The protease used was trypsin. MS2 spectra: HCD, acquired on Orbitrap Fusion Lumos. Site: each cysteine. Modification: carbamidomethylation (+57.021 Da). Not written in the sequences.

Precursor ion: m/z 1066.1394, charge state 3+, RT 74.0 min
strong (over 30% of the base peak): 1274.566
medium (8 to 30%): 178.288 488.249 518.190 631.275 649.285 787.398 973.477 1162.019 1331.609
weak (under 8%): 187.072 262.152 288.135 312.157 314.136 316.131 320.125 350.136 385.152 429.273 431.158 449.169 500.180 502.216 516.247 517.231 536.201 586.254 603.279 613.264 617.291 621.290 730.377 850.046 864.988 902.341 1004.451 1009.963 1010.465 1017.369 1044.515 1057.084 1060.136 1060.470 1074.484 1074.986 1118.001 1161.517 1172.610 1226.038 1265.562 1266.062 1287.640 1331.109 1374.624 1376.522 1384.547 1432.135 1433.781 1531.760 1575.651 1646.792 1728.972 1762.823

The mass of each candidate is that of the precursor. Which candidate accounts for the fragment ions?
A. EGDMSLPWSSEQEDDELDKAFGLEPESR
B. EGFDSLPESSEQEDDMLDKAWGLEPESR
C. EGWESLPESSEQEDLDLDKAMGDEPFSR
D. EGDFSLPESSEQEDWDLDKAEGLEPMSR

The answer is B. Matched b and y ion counts: 6 for A, 24 for B, 2 for C and 14 for D.

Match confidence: confident, 99%
Matched peaks: 1274.566 = y22 2+, 649.285 = b6, 631.275 = b6-H2O, 1162.019 = y20 2+ 13C, 488.249 = y4, 1331.609 = y23 2+ 13C, 518.190 = b5-H2O, 787.398 = y7, 973.477 = y8, 1266.062 = y22-NH3 2+, 1161.517 = y20 2+, 1044.515 = y9, 1374.624 = y24 2+, 1331.109 = y23 2+, 621.290 = a6, 1172.610 = y10, 1118.001 = y19 2+, 431.158 = b4-H2O, 617.291 = y5, 262.152 = y2, 1060.470 = p-NH3 3+, 449.169 = b4, 536.201 = b5, 1265.562 = y22-H2O 2+, 1226.038 = y21 2+, 1432.135 = y25 2+, 1287.640 = y11, 1074.986 = y18 2+ 13C, 1531.760 = y13, 316.131 = b3-H2O, 1010.465 = y17 2+ 13C, 1646.792 = y14, 187.072 = b2, 1074.484 = y18 2+, 320.125 = internal-GFD, 1060.136 = p-H2O 3+, 350.136 = internal-FDS, 730.377 = y6, 1009.963 = y17 2+, 314.136 = internal-PES